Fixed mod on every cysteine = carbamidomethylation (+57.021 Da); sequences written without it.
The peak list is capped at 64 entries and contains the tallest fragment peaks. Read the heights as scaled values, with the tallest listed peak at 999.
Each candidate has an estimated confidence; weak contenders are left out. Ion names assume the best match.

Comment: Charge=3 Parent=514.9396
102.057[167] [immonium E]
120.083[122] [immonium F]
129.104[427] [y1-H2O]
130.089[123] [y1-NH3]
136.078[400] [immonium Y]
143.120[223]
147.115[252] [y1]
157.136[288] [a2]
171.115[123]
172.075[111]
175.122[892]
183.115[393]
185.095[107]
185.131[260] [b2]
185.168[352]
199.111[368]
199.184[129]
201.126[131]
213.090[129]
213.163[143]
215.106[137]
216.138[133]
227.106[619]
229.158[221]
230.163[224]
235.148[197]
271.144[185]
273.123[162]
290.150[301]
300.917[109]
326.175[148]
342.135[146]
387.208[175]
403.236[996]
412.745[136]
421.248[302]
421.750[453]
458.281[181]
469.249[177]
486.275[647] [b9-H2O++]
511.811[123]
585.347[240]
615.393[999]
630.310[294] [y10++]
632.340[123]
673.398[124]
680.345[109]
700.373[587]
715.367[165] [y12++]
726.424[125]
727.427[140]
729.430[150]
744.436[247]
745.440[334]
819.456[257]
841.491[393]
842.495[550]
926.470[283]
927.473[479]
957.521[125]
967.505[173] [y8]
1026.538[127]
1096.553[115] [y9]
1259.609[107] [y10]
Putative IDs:
1. IAVYEGDKLMFEK (0.90)
Modified residues: none; Elemental formula: C71H111N15O21S; Theoretical neutral mass: 1541.7800 Da; Mass error: +11.0 ppm; Share of listed intensity explained: 21%; Backbone bonds with an ion: 6 of 12; Taxon: Brochothrix thermosphacta
Another precursor seems to contribute: SKGNVVDPEVLIDR [z=3] - 175.12 = y1 | 216.14 = b2 | 290.15 = y2 | 403.24 = y3 | 585.35 = b6 | 615.39 = y5 | 700.37 = b7 | 744.44 = y6 | 841.49 = y7 | 926.47 = b9

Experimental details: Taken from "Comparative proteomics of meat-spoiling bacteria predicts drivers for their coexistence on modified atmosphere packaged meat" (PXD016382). Conditions of this sample: material: bacterial cells; medium: meat simulation medium; time: exponential growth phase. The proteins underwent trypsin digestion. The peptide ions were fragmented by HCD; the mass spectrometer was Q Exactive HF-X.